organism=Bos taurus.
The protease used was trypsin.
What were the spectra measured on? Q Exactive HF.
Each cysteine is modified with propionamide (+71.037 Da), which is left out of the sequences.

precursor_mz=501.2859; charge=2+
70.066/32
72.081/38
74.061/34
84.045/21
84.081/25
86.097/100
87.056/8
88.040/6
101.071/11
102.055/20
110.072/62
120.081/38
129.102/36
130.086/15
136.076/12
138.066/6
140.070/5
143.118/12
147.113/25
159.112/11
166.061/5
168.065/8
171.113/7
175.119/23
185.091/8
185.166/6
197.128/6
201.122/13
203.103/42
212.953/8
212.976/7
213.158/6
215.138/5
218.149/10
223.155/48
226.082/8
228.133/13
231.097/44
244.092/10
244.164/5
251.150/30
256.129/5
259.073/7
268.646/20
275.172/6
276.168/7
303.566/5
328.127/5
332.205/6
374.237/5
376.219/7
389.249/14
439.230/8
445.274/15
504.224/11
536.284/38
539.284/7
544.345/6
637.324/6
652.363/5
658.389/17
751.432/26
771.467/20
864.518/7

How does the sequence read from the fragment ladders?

The precursor appears at m/z 501.2859 with charge 2+; its neutral mass is 1000.557 Da.

For the y series, read from the C-terminus and start from water plus a proton (19.018):
y1 147.113: +128.095 = K
y2 218.149: +71.036 = A
y? 374.237: +156.088 = tentatively R, or G + V, order unknown
y? 445.274: +71.037 = A
y? 544.345: +99.071 = V
y? 658.389: +114.044 = N
y? 771.467: +113.078 = L/I
Whole peptide (MH+) minus the last y ion: 230.10 = tentatively E + T, or M + V, order unknown

Partial sequence: <gap 230.10>LNVA<gap 156.088>AK. L stands for leucine or isoleucine, which have the same mass.

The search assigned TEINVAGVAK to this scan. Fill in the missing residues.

- TE: calculated 230.090, observed 230.10
- GV: calculated 156.090, observed 156.088
Its calculated mass is 1000.555 Da, and the precursor gives 1000.557.

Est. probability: 99%
Fragment annotation: 72.081 (imm(V)), 74.061 (a1), 84.045 (imm(E-H2O)), 84.081 (imm(K-NH3)), 86.097 (imm(L/I)), 87.056 (imm(N)), 102.055 (imm(E)), 129.102 (y1-H2O), 130.086 (y1-NH3), 147.113 (y1), 201.122 (y2-NH3), 203.103 (a2), 218.149 (y2), 228.133 (int(VAG)), 231.097 (b2), 374.237 (y4), 445.274 (y5), 539.284 (b5-H2O), 544.345 (y6), 658.389 (y7), 771.467 (y8)